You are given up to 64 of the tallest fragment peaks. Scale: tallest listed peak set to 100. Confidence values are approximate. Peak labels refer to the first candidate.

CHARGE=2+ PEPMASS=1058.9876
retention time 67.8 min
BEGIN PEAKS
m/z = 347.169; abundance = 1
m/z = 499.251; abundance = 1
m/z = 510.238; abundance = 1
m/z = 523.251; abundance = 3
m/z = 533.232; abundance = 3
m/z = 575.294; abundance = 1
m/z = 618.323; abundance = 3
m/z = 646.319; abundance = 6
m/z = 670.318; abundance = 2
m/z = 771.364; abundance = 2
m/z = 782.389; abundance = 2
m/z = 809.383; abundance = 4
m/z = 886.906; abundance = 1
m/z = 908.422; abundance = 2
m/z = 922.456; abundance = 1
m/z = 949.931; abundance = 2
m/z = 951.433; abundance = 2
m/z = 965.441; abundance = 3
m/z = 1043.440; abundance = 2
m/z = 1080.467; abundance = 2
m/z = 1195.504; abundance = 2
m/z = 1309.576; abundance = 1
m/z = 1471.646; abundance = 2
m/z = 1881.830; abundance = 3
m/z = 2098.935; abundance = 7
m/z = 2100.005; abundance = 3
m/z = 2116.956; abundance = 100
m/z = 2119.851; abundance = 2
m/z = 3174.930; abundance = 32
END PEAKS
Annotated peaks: y(4) 523.251, y(5) 670.318, y(6) 771.364, y(7) 908.422, y(8) 965.441, y(9) 1080.467, y(10) 1195.504, y(12) 1471.646, y(16)++ 949.931, b(3) 347.169, b(5) 533.232, b(6) 646.319, b(7) 809.383, b(8) 922.456, y(16)-NH3 1881.830, a(6) 618.323, prec 2116.956
Top candidate: FAQGELYIDDGHTFNFDK
Posterior probability: 99%
Calculated mass: 2115.9538 Da; Precursor mass error: +3.2 ppm; Cleavages seen: 12 of 17; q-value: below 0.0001; Measured neutral mass: 2115.961 Da

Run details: Digestion: trypsin. Acquisition was done on timsTOF Pro.